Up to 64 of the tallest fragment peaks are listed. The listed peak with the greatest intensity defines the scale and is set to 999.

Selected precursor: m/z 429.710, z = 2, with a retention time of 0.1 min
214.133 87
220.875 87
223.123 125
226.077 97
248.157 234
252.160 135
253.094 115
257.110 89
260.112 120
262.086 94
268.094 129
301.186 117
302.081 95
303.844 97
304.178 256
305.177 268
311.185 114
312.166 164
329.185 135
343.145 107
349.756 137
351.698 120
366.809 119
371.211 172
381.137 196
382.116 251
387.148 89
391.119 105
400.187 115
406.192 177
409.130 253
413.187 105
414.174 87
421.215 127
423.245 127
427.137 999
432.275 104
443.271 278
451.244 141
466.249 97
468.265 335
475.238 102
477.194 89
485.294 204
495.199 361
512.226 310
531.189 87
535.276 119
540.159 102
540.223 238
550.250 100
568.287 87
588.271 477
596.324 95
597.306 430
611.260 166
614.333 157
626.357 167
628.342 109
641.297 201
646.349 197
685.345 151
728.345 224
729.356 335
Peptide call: C(cam)EHLATK, probability 0.60
Measured neutral mass: 857.405 Da
Fragment matches: 248.157 -> y2, 432.275 -> y4, 427.137 -> b3, 540.223 -> b4, 611.260 -> b5, 301.186 -> y3-H2O, 409.130 -> b3-H2O, 262.086 -> a2, 512.226 -> a4

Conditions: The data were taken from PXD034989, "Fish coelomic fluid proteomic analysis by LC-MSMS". Proteins were subjected to digestion with trypsin. Spectra were acquired on timsTOF Pro.